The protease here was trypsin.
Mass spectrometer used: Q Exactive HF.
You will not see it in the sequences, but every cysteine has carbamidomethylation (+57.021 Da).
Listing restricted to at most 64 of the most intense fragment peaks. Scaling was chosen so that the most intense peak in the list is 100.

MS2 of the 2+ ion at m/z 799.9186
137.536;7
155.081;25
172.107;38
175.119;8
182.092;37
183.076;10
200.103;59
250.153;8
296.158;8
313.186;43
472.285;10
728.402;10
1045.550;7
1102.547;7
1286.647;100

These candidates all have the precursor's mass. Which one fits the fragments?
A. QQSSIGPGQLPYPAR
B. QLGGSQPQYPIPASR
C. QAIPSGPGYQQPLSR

Answer: C
Counting the matched b and y ions gives 1 for A, 1 for B and 8 for C.

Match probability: 99%
Labelled peaks: internal GP = 155.081, a2 = 172.107, y1 = 175.119, b2-H2O = 182.092, b2-NH3 = 183.076, b2 = 200.103, b3-NH3 = 296.158, b3 = 313.186, y4 = 472.285, y6 = 728.402, y9 = 1045.550, y10 = 1102.547, y12 = 1286.647